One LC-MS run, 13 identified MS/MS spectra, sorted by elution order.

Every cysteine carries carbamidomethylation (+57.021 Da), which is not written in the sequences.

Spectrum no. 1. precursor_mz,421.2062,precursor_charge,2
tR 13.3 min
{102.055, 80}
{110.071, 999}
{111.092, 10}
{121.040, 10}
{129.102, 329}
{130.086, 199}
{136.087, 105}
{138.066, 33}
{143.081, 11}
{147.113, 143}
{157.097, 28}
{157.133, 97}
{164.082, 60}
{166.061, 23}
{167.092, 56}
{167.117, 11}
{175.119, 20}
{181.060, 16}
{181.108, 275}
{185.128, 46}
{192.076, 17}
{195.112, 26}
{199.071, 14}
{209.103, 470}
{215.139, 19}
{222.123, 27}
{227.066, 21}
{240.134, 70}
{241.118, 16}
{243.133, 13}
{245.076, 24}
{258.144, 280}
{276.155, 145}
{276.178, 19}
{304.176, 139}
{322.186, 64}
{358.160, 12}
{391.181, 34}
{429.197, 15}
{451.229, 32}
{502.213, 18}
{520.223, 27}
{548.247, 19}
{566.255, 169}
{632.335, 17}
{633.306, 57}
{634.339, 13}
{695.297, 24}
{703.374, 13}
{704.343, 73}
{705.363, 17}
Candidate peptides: {"HAIEDEK": "confident, 99%"}
Explained peaks:
- y1, 147.11
- y2, 276.16
- y3, 391.18
- y4, 520.22
- y5, 633.31
- y6, 704.34
- b2, 209.10
- b3, 322.19
- b4, 451.23
- b5, 566.26
- b6, 695.30
- y1-H2O, 129.10
- y1-NH3, 130.09
- y2-H2O, 258.14
- y4-H2O, 502.21
- b3-H2O, 304.18
- b5-H2O, 548.25
- a2, 181.11
- internal AI-CO, 157.13
- internal AI, 185.13
- internal IE-CO, 215.14
- internal ED-H2O, 227.07
- internal IE, 243.13
- internal ED, 245.08
- internal IED, 358.16
- internal AIED, 429.20
- imm. E, 102.06
- imm. H, 110.07

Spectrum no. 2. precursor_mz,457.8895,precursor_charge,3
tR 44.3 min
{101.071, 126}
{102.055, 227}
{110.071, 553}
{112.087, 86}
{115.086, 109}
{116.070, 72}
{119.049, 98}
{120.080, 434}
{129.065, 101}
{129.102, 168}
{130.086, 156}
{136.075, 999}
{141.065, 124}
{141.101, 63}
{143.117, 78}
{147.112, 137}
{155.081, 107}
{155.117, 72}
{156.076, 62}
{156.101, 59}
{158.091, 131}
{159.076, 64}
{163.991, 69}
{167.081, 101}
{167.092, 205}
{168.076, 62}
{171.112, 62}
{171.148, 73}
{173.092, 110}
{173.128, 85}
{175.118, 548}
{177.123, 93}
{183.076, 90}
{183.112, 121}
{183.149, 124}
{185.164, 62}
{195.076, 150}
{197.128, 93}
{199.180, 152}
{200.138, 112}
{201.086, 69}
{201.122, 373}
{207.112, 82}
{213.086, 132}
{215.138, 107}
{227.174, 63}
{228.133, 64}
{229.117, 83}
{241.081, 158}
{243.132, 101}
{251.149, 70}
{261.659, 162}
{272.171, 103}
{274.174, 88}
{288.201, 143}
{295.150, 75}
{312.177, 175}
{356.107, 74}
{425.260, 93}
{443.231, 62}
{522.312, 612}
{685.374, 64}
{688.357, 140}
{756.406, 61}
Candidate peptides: {"EEDIEAYPIHR": "confident, 99%"}
Explained peaks:
- y1, 175.12
- y2, 312.18
- y3, 425.26
- y4, 522.31
- y4++, 261.66
- y5, 685.37
- y6, 756.41
- y7++, 443.23
- y1-NH3, 158.09
- y2-NH3, 295.15
- b2-H2O, 241.08
- b3-H2O, 356.11
- a1, 102.06
- internal EA-CO, 173.09
- internal EA-H2O, 183.08
- internal EA, 201.09
- internal DI-CO, 201.12
- internal IE-CO, 215.14
- internal DI, 229.12
- internal IE, 243.13
- internal IH, 251.15
- imm. H, 110.07
- imm. R-NH3, 112.09
- imm. Y, 136.08

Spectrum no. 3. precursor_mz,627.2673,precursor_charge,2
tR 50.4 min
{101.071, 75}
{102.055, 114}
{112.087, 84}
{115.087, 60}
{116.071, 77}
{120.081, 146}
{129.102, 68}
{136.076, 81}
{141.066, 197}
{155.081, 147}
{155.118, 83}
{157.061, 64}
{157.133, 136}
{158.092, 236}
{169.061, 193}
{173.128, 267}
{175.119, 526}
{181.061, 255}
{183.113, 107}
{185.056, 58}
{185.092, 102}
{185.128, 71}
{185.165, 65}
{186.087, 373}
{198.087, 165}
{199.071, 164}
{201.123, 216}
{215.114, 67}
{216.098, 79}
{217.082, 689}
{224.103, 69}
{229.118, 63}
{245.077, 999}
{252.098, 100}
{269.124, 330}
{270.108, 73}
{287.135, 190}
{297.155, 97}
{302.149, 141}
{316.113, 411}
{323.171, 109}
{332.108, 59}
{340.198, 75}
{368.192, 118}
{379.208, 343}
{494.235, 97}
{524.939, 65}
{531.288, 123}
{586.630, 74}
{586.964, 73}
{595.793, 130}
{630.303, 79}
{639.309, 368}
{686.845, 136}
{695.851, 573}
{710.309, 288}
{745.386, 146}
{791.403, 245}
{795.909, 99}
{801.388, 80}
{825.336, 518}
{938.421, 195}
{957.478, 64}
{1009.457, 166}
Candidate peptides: {"DEALDSEDFGR": "confident, 99%"}
Explained peaks:
- y1, 175.12
- y3, 379.21
- y4, 494.24
- y6, 710.31
- y7, 825.34
- y8, 938.42
- y9, 1009.46
- b2, 245.08
- b3, 316.11
- y1-NH3, 158.09
- y2-NH3, 215.11
- a2, 217.08
- internal AL-CO, 157.13
- internal AL, 185.13
- internal LD-CO, 201.12
- internal LD, 229.12
- internal DSE, 332.11
- imm. E, 102.06
- imm. R-NH3, 112.09
- imm. F, 120.08

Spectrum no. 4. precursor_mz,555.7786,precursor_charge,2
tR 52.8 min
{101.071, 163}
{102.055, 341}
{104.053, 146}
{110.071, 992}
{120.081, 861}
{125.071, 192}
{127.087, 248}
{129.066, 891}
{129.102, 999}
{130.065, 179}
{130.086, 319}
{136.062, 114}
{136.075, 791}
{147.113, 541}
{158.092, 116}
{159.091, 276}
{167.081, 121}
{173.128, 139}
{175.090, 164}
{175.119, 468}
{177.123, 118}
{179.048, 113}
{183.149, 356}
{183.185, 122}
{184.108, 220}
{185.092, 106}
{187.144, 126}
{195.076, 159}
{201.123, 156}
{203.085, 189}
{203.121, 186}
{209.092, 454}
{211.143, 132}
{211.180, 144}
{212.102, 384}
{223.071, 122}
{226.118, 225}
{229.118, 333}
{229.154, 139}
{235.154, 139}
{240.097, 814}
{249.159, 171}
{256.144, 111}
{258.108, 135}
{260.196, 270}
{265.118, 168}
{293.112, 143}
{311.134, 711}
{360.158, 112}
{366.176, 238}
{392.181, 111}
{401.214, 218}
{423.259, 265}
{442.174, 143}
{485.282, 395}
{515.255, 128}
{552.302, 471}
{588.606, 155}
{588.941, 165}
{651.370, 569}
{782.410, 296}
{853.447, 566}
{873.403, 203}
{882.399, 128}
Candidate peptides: {"EQAMVEYLK": "confident, 99%"}
Explained peaks:
- y1, 147.11
- y2, 260.20
- y3, 423.26
- y4, 552.30
- y5, 651.37
- y6, 782.41
- y7, 853.45
- b2, 258.11
- y1-H2O, 129.10
- y1-NH3, 130.09
- b2-H2O, 240.10
- b3-H2O, 311.13
- b4-H2O, 442.17
- a1, 102.06
- internal MVE, 360.16
- internal VEY, 392.18
- imm. Q, 101.07
- imm. M, 104.05
- imm. Y, 136.08

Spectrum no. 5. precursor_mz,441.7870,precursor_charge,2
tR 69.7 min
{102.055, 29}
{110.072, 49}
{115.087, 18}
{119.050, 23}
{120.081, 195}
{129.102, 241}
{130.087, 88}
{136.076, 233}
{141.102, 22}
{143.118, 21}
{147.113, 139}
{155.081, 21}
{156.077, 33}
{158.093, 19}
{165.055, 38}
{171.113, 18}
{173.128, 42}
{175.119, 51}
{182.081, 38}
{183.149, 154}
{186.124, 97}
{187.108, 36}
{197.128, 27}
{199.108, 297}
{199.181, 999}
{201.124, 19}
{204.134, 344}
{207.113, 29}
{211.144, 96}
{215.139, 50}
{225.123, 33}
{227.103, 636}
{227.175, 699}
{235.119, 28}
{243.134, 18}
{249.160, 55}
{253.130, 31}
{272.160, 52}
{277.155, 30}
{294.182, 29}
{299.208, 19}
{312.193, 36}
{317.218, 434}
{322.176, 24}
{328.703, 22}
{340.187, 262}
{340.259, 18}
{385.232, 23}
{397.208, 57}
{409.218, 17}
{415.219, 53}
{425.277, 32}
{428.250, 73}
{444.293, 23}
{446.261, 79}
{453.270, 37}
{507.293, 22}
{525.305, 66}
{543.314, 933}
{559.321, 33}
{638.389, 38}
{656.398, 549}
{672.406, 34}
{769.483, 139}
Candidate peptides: {"ILIPELGK": "confident, 99%"}
Explained peaks:
- y1, 147.11
- y2, 204.13
- y3, 317.22
- y4, 446.26
- y5, 543.31
- y5++, 272.16
- y6, 656.40
- y6++, 328.70
- y7, 769.48
- b2, 227.18
- b3, 340.26
- y1-H2O, 129.10
- y1-NH3, 130.09
- y2-H2O, 186.12
- y2-NH3, 187.11
- y3-H2O, 299.21
- y4-H2O, 428.25
- y5-H2O, 525.31
- y6-H2O, 638.39
- a2, 199.18
- internal LG-CO, 143.12
- internal LG, 171.11
- internal IP-CO, 183.15
- internal PE-CO, 199.11
- internal IP, 211.14
- internal EL-CO, 215.14
- internal EL-H2O, 225.12
- internal PE, 227.10
- internal EL, 243.13
- internal IPE-H2O, 322.18
- internal IPE, 340.19
- internal PELG, 397.21
- internal LIPE, 453.27
- imm. E, 102.06

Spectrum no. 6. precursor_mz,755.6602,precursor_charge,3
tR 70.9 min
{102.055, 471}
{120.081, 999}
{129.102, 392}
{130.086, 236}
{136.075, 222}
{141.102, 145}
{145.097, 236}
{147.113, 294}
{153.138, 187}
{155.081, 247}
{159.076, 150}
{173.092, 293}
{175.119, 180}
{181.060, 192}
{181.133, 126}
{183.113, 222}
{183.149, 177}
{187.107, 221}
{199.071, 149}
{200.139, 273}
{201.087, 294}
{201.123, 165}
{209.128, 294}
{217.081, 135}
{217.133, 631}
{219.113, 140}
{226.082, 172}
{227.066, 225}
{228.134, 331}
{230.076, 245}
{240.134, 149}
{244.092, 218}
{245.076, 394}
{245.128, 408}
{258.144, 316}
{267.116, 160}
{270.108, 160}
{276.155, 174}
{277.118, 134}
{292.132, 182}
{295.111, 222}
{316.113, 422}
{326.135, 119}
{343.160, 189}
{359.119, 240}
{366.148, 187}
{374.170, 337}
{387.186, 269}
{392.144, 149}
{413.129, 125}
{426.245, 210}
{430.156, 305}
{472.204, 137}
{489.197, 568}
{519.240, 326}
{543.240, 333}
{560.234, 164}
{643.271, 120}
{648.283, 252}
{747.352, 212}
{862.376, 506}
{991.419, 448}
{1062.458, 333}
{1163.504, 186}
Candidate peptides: {"INDEAPFEDATAEDVENEEK": "confident, 99%"}
Explained peaks:
- y1, 147.11
- y2, 276.16
- y4, 519.24
- y5, 648.28
- y6, 747.35
- y7, 862.38
- y8, 991.42
- y9, 1062.46
- y10, 1163.50
- b2, 228.13
- b3, 343.16
- b4, 472.20
- b5, 543.24
- y1-H2O, 129.10
- y1-NH3, 130.09
- y2-H2O, 258.14
- y3-H2O, 387.19
- b3-NH3, 326.14
- a2, 200.14
- internal DEA, 316.11
- internal NDE, 359.12
- internal PFE, 374.17
- internal FED, 392.14
- internal NDEA, 430.16
- internal PFED, 489.20
- internal PFEDA, 560.23
- imm. E, 102.06
- imm. F, 120.08

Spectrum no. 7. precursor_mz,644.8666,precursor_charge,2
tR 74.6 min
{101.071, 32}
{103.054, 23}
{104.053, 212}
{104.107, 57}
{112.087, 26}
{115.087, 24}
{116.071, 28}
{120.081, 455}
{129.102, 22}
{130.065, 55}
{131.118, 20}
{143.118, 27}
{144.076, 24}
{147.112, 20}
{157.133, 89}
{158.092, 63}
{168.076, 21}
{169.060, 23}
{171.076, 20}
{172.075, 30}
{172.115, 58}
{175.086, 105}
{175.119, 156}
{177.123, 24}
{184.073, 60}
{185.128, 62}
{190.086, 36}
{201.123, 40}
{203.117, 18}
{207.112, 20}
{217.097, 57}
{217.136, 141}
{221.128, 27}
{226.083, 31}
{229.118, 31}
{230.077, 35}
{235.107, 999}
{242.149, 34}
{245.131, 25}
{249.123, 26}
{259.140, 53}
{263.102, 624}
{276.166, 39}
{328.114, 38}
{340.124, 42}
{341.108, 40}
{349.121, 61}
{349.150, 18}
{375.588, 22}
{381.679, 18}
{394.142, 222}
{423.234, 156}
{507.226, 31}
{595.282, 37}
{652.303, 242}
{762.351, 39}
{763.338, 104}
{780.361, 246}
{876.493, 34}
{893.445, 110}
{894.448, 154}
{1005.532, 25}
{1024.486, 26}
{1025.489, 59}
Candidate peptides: {"AIVEGFNLVQAK": "fairly confident, 90%"}
Explained peaks:
- y1, 147.11
- y8, 876.49
- y9, 1005.53
- b2, 185.13
- y1-H2O, 129.10
- y2-NH3, 201.12
- a2, 157.13
- imm. Q, 101.07
- imm. F, 120.08
Probably mixed in: DFMIQGGDFTR, 2+, precursor 643.79. Ions: y1 175.12, b2 263.10, y2 276.17, b3 394.14, y3 423.23, b4 507.23, y5 595.28, y6 652.30, y7 780.36, y8 893.45, y9 1024.49

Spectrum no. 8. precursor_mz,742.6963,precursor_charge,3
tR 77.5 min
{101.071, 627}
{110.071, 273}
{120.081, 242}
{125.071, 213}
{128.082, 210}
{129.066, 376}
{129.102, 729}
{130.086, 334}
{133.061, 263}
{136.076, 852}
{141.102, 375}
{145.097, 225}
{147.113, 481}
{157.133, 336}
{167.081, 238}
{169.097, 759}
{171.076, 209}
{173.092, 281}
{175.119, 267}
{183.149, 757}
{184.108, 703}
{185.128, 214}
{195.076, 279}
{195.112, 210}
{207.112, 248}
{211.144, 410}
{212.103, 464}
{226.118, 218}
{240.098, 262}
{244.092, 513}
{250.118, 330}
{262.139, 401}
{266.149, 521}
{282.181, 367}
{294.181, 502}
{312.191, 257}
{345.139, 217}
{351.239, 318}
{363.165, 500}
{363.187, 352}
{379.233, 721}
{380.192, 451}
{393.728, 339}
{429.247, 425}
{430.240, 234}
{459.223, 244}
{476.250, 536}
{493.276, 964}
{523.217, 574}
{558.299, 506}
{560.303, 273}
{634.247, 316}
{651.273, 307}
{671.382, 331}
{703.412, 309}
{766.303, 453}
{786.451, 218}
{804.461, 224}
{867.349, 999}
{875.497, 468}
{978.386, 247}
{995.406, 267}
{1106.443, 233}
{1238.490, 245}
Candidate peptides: {"NPPALPITALDQQTDQCTDK": "confident, 99%"}
Explained peaks:
- y1, 147.11
- y2, 262.14
- y3, 363.19
- y4, 523.22
- y5, 651.27
- y6, 766.30
- y7, 867.35
- y8, 995.41
- y10, 1238.49
- b2, 212.10
- b4, 380.19
- b5, 493.28
- b7, 703.41
- b8, 804.46
- b9, 875.50
- y1-H2O, 129.10
- y1-NH3, 130.09
- y3-H2O++, 173.09
- y5-NH3, 634.25
- y8-NH3, 978.39
- y9-NH3, 1106.44
- b2-NH3, 195.08
- b4-NH3, 363.17
- b5-NH3, 476.25
- b8-H2O, 786.45
- a2, 184.11
- internal PA-CO, 141.10
- internal AL-CO, 157.13
- internal PA, 169.10
- internal LP-CO, 183.15
- internal AL, 185.13
- internal PP, 195.11
- internal LP, 211.14
- internal DQ, 244.09
- internal PPA, 266.15
- internal PAL, 282.18
- internal PIT-H2O, 294.18
- internal PIT, 312.19
- internal QTD, 345.14
- internal PPAL, 379.23
- imm. Q, 101.07

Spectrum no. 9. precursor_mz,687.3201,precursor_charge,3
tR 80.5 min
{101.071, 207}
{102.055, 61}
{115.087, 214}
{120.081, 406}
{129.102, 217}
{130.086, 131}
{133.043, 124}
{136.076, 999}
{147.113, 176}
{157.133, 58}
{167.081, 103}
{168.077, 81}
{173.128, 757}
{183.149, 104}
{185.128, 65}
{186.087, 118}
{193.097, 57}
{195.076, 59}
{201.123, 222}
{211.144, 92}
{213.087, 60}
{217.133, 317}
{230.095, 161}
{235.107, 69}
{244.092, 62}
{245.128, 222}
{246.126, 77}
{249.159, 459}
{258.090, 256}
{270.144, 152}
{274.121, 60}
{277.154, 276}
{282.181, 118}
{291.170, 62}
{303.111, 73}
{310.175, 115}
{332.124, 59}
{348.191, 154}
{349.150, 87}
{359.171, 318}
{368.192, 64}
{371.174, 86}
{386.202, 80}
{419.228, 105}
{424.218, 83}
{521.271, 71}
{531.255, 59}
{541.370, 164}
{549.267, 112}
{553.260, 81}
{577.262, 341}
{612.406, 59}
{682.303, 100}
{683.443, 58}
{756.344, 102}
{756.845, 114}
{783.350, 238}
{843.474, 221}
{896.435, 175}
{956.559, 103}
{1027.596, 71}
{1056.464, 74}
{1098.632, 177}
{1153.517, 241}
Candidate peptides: {"SLQGYPFNPCLTEENYK": "confident, 99%"}
Explained peaks:
- y1, 147.11
- y2, 310.18
- y3, 424.22
- y4, 553.26
- y5, 682.30
- y6, 783.35
- y7, 896.44
- y8, 1056.46
- y9, 1153.52
- y9++, 577.26
- y12++, 756.34
- b2, 201.12
- b4, 386.20
- b5, 549.27
- y1-H2O, 129.10
- y1-NH3, 130.09
- b4-H2O, 368.19
- b5-H2O, 531.26
- a2, 173.13
- a5, 521.27
- internal QG, 186.09
- internal PF-CO, 217.13
- internal PC-CO, 230.10
- internal EN, 244.09
- internal PF, 245.13
- internal CL-CO, 246.13
- internal PC, 258.09
- internal CL, 274.12
- internal QGY, 349.15
- internal PFN, 359.17
- internal PCL, 371.17
- imm. Q, 101.07
- imm. E, 102.06
- imm. F, 120.08
- imm. C(cam), 133.04
- imm. Y, 136.08
- y12++ isotope, 756.85

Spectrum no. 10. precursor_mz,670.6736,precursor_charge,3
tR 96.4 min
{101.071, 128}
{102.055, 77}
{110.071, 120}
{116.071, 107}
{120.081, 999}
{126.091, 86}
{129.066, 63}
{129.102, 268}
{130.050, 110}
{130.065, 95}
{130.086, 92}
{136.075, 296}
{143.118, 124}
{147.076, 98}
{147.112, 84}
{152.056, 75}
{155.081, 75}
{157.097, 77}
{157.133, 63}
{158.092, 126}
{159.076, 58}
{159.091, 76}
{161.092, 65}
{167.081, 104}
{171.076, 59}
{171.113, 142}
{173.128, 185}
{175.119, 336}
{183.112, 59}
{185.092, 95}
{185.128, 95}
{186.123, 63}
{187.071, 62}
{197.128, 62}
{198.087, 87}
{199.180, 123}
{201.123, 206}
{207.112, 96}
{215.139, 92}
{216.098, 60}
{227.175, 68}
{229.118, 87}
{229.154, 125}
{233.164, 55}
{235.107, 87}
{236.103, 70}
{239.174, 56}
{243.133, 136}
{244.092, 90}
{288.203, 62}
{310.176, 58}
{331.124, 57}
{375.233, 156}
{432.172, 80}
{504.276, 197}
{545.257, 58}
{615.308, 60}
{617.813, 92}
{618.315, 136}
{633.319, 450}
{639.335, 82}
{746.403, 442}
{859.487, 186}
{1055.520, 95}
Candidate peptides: {"TSQDLSTPSSFLIEESLR": "confident, 99%"}
Explained peaks:
- y1, 175.12
- y2, 288.20
- y3, 375.23
- y4, 504.28
- y5, 633.32
- y6, 746.40
- y7, 859.49
- y11++, 639.34
- b4, 432.17
- b5, 545.26
- y1-NH3, 158.09
- y5-H2O, 615.31
- b2-H2O, 171.08
- a2, 161.09
- internal PS-CO, 157.10
- internal PS-H2O, 167.08
- internal LS-CO, 173.13
- internal LS-H2O, 183.11
- internal PS, 185.09
- internal SQ-H2O, 198.09
- internal LI-CO, 199.18
- internal LS, 201.12
- internal SF-CO, 207.11
- internal IE-CO, 215.14
- internal SQ, 216.10
- internal LI, 227.18
- internal DL, 229.12
- internal SF, 235.11
- internal IE, 243.13
- internal QD, 244.09
- internal SQD, 331.12
- imm. Q, 101.07
- imm. E, 102.06
- imm. F, 120.08

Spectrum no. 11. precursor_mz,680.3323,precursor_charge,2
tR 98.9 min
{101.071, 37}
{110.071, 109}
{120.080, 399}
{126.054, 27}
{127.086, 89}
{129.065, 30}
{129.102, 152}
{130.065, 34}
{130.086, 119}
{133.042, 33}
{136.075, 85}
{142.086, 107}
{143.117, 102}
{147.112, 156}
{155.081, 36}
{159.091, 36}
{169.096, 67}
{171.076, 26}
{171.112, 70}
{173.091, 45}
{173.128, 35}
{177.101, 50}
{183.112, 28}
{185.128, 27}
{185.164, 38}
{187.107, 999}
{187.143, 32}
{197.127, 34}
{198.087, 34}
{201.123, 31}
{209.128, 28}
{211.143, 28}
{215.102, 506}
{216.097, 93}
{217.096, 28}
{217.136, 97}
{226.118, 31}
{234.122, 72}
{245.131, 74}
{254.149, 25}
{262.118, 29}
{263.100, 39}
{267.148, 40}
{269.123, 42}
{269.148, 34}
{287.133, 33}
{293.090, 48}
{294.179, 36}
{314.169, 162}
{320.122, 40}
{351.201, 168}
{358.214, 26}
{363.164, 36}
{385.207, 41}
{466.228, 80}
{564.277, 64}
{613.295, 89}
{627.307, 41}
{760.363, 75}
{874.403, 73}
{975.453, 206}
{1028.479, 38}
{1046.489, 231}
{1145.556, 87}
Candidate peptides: {"DVVATNFFDGFK": "confident, 99%"}
Explained peaks:
- y1, 147.11
- y2, 294.18
- y3, 351.20
- y4, 466.23
- y5, 613.30
- y6, 760.36
- y7, 874.40
- y8, 975.45
- y9, 1046.49
- y10, 1145.56
- b2, 215.10
- b3, 314.17
- b4, 385.21
- y1-H2O, 129.10
- y1-NH3, 130.09
- y9-H2O, 1028.48
- y10-H2O++, 564.28
- a2, 187.11
- internal VA-CO, 143.12
- internal AT-H2O, 155.08
- internal VA, 171.11
- internal AT, 173.09
- internal TN-H2O, 198.09
- internal TN, 216.10
- internal NF-CO, 234.12
- internal NF, 262.12
- internal FD, 263.10
- internal ATN-H2O, 269.12
- internal ATN, 287.13
- internal FDG, 320.12
- internal TNF, 363.16
- imm. F, 120.08

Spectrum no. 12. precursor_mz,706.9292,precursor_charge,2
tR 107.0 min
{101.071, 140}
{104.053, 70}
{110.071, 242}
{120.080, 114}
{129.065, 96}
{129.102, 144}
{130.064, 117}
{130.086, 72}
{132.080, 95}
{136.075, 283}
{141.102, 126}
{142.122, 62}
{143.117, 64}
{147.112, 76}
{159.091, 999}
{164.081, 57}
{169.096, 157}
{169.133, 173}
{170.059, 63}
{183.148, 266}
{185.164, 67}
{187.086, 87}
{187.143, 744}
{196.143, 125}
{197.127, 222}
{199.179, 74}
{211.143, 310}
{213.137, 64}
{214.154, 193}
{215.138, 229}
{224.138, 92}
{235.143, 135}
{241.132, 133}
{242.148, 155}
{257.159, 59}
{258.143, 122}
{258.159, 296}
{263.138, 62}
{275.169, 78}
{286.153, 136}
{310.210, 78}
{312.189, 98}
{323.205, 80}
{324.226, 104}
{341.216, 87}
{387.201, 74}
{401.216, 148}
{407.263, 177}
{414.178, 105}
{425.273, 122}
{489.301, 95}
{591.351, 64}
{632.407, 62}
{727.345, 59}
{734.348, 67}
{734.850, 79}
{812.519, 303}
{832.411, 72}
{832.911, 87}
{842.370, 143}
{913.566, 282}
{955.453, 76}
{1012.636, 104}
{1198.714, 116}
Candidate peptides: {"TIWVTPIITIQK": "confident, 99%"}
Explained peaks:
- y1, 147.11
- y2, 275.17
- y4, 489.30
- y7, 812.52
- y8, 913.57
- y9, 1012.64
- y10, 1198.71
- b2, 215.14
- b3, 401.22
- y1-H2O, 129.10
- y1-NH3, 130.09
- y2-H2O, 257.16
- y2-NH3, 258.14
- y10-NH3++, 591.35
- b2-H2O, 197.13
- a2, 187.14
- internal TPI, 312.19
- internal PII, 324.23
- internal WVT, 387.20
- internal TPII, 425.27
- imm. Q, 101.07
- imm. W, 159.09

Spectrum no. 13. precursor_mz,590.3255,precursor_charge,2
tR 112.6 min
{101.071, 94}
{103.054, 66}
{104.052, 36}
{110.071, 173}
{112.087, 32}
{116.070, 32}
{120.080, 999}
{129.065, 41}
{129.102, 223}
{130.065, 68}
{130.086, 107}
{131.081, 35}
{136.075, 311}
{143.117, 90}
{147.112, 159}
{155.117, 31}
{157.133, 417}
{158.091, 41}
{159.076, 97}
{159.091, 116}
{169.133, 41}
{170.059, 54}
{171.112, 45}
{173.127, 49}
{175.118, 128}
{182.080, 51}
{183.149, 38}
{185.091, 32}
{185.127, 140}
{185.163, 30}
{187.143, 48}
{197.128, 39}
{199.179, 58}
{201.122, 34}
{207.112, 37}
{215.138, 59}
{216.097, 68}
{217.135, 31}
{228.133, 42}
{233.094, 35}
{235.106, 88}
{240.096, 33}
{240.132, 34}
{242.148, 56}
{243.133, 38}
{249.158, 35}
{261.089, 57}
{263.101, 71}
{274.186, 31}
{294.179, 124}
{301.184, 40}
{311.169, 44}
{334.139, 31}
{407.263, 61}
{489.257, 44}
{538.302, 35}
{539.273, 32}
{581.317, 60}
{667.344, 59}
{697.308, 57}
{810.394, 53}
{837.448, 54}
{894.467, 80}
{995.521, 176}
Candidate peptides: {"ALTGGIEMLFK": "confident, 99%"}
Explained peaks:
- y1, 147.11
- y2, 294.18
- y3, 407.26
- y4, 538.30
- y5, 667.34
- y7, 837.45
- y8, 894.47
- y9, 995.52
- b2, 185.13
- y1-H2O, 129.10
- y1-NH3, 130.09
- y9-H2O++, 489.26
- a2, 157.13
- parent-H2O++, 581.32
- internal TG-CO, 131.08
- internal GI-CO, 143.12
- internal TG, 159.08
- internal GI, 171.11
- internal LT-CO, 187.14
- internal LT-H2O, 197.13
- internal LT, 215.14
- internal TGG, 216.10
- internal GGI, 228.13
- internal EM-CO, 233.09
- internal IE, 243.13
- internal EM, 261.09
- imm. M, 104.05
- imm. F, 120.08

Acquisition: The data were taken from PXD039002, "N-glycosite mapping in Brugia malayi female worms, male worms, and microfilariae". The sample was sourced from Brugia malayi. The sample: material: microfilariae; time: microfilariae; treatment: PNGase F deglycosylation in 18O water; extract: total tryptic peptides (no enrichment). The peptides come from proteins digested with trypsin. The spectra come from Q Exactive, and fragmentation was by HCD.